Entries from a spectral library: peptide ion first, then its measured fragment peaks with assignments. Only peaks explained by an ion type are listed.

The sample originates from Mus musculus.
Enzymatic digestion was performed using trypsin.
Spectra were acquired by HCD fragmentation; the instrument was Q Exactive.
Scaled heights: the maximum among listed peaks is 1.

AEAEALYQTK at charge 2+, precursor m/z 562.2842
923.480  0.263 (y8)
852.442  0.120 (y7)
834.434  0.069 (y7-H2O)
723.401  0.317 (y6)
652.361  0.193 (y5)
539.281  0.320 (y4)
405.212  0.063 (int LYQ)
385.207  0.068 (int AEAL)
376.217  0.134 (y3)
359.191  0.105 (y3-NH3)
358.207  0.111 (y3-H2O)
292.128  0.095 (int YQ)
272.122  0.305 (b3)
248.159  0.186 (y2)
201.086  1.000 (b2)
183.076  0.073 (b2-H2O)
173.091  0.889 (a2)
147.112  0.106 (y1)
136.075  0.116 (imm(Y))
130.086  0.072 (y1-NH3)
129.101  0.215 (y1-H2O)
102.055  0.383 (imm(E))
86.096  0.201 (imm(L/I))
84.081  0.165 (imm(K-NH3))
84.044  0.150 (imm(E-H2O))
Match confidence: confident